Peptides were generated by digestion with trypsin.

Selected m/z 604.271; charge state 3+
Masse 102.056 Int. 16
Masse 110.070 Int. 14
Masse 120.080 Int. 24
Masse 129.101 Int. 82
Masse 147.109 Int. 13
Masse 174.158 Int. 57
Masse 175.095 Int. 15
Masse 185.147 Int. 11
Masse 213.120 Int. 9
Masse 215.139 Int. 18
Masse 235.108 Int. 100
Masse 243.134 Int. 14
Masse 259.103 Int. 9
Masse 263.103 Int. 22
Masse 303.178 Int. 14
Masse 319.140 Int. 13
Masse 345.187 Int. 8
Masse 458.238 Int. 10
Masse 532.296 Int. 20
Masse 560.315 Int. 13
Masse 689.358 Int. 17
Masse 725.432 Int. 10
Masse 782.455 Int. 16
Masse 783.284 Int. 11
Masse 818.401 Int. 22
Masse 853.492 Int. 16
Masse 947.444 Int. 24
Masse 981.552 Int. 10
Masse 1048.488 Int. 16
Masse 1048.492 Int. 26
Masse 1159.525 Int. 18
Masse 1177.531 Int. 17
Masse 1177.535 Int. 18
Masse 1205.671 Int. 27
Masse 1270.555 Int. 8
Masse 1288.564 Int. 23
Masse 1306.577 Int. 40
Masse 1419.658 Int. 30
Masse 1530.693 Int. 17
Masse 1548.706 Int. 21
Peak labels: E immonium 102.056 | F immonium 120.080 | EL-28 internal 215.139 | a2 235.108 | EL internal 243.134 | b2 263.103 | y2 303.178 | y5^2 345.187 | y4 560.315 | y5 689.358 | y6 818.401 | y7 947.444 | y8 1048.492 | y9-18 1159.525 | y9 1177.535 | y10-18 1288.564 | y10 1306.577 | y11 1419.658 | y12-18 1530.693 | y12 1548.706
Leading candidate: DFELEETEEEKEQR, probability 0.99
Modified residues: none
Cleavages seen: 10 of 13
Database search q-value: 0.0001
Measured neutral mass: 1809.791 Da
Order taken from the database: D1-F2, K11-E12, Q13-R14